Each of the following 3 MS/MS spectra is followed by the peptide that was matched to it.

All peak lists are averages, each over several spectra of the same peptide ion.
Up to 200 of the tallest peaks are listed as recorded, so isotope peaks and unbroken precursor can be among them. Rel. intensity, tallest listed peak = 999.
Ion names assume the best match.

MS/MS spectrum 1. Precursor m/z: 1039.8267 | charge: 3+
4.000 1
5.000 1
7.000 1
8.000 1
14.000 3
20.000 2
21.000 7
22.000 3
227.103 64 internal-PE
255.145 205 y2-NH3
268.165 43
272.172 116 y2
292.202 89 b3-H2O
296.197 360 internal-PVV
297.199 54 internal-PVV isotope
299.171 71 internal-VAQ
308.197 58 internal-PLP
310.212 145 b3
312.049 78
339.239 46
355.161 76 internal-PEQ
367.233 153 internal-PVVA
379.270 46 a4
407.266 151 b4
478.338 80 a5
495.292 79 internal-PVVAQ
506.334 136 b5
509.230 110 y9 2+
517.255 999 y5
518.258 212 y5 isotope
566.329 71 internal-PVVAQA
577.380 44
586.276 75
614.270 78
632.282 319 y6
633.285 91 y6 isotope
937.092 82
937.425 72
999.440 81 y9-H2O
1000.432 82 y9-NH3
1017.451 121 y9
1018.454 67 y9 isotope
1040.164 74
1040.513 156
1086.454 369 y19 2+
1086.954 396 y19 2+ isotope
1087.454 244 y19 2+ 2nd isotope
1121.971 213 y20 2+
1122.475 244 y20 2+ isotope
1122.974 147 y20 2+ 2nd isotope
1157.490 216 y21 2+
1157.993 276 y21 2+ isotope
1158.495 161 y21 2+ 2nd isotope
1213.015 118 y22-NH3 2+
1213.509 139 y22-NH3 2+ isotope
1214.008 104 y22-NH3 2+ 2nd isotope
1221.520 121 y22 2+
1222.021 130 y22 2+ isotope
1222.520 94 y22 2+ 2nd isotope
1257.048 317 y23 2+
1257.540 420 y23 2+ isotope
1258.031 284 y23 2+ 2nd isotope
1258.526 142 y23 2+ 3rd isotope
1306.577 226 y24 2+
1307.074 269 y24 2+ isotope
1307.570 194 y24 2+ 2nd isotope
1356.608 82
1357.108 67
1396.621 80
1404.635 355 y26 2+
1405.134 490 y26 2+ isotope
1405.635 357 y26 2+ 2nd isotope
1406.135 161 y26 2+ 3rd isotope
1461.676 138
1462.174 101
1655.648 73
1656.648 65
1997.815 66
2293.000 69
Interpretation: VPLPVVAQAAPEQQEENNADNRDN[+0.9840]GGMPR
Confidence in the match: 90%
Calculated monoisotopic mass: 3116.4581 Da

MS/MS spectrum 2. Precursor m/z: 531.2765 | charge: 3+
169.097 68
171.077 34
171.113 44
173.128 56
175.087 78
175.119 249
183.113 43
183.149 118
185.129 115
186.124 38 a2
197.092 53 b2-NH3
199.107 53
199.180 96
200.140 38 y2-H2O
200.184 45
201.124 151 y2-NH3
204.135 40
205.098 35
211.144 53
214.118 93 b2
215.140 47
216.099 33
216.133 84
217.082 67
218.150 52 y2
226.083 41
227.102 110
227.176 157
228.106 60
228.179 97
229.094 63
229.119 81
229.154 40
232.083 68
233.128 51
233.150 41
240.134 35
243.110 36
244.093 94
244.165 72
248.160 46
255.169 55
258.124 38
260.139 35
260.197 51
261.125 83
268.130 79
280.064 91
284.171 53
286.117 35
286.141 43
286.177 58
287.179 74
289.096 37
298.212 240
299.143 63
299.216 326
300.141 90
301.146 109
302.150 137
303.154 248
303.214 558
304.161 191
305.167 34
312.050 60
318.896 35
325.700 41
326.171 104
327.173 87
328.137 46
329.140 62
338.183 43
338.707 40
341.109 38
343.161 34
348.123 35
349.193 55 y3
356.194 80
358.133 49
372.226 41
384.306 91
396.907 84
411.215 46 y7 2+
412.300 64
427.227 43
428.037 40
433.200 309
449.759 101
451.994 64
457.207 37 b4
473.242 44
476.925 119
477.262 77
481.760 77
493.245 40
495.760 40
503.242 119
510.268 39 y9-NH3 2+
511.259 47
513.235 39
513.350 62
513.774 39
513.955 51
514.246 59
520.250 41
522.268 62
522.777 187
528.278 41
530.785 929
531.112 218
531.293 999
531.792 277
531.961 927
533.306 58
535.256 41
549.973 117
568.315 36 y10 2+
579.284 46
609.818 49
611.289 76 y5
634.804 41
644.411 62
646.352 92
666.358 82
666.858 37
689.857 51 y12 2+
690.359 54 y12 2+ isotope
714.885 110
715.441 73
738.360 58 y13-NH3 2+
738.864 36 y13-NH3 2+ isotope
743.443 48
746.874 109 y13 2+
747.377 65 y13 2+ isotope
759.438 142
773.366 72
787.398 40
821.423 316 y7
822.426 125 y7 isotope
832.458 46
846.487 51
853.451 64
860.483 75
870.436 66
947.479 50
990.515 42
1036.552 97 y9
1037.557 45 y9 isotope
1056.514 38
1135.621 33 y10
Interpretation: VNNEVSKPLFDMAK
Confidence in the match: 90%
Calculated monoisotopic mass: 1590.8076 Da; From protein: Protein YdgA (ydgA, P77804)

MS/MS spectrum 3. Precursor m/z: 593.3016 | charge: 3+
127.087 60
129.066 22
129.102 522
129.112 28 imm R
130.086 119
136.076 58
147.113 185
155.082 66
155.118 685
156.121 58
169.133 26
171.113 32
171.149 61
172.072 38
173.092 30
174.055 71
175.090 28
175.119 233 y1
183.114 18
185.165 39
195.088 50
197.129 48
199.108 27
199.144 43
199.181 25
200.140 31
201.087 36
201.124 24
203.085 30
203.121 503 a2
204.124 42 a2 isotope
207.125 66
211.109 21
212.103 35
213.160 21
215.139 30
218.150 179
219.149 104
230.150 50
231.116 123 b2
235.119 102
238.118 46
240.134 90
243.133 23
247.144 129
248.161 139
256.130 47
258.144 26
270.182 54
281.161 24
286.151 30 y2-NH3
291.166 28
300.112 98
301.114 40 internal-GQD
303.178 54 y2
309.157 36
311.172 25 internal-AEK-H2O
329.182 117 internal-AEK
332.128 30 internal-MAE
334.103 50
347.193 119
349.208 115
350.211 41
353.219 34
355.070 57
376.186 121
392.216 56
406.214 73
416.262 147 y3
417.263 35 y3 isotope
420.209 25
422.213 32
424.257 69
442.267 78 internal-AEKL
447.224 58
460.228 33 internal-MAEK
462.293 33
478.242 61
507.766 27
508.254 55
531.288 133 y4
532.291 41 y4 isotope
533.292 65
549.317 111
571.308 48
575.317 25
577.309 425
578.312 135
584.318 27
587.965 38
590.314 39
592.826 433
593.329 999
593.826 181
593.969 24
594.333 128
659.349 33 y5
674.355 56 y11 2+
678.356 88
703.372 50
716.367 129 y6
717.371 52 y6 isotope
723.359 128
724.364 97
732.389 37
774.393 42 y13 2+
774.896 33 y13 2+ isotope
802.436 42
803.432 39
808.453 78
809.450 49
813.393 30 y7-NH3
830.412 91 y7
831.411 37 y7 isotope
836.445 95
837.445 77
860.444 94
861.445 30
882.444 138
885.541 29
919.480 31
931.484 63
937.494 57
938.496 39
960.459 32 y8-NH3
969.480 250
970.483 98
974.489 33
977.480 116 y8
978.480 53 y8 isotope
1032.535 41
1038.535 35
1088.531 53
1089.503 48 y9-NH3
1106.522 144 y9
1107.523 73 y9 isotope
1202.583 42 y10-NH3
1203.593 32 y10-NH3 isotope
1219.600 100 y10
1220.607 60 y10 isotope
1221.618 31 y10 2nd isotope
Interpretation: VMAEKLEFNGQDLQR
Confidence in the match: 99%
Calculated monoisotopic mass: 1776.8829 Da; From protein: Dipeptide transport ATP-binding protein DppD (dppD, P0AAG0)

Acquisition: Source species: Escherichia coli. Fragmentation mode: HCD.